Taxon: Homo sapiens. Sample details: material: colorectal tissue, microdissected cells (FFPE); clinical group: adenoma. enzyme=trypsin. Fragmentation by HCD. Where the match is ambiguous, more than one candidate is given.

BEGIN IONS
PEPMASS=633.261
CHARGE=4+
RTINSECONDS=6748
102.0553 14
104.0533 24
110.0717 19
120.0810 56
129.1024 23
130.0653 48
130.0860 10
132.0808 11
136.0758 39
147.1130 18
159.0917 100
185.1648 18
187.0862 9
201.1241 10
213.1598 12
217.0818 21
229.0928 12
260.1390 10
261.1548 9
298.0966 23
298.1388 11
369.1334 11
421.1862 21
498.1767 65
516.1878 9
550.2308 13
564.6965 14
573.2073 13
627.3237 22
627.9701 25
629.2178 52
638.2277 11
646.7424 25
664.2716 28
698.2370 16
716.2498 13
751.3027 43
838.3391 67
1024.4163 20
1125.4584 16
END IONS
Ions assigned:
* 147.1130 = y1 +K
* 261.1548 = y2 +N
* 421.1862 = y3 +C(+57.02)
* 550.2308 = y4 +E
* 664.2716 = y5 +N
* 751.3027 = y6 +S
* 838.3391 = y7 +S
* 1024.4163 = y8 +W
* 1125.4584 = y9 +T
* 298.0966 = b2 +HC(+57.02)
* 369.1334 = b3 +A
* 498.1767 = b4 +E
* 629.2178 = b5 +M
* 716.2498 = b6 +S
* 516.1878 = b9^2 +SNN
* 573.2073 = b10^2 +N
* 646.7424 = b11^2 +F
* 129.1024 = y1-H2O
* 130.0860 = y1-NH3
* 698.2370 = b6-H2O
* 564.6965 = b10-NH3^2
* 638.2277 = b11-NH3^2
* 229.0928 = internal NN
* 102.0553 = E immonium
* 104.0533 = M immonium
* 110.0717 = H immonium
* 120.0810 = F immonium
* 159.0917 = W immonium
Sequences that fit:
1. HC(+57.02)AEMSSNNNFLTWSSNEC(+57.02)NK (prob. 0.99)
Modifications: carbamidomethylation on C2 and carbamidomethylation on C19
Chemical formula: C102H152N32O38S3
Cleavages seen: 17 of 20
Source protein: Regenerating islet-derived protein 4 (REG4, Q9BYZ8)
Location: 128-148
Neutral mass: 2529.015 Da
Order taken from the database: H1-C2, S7-N9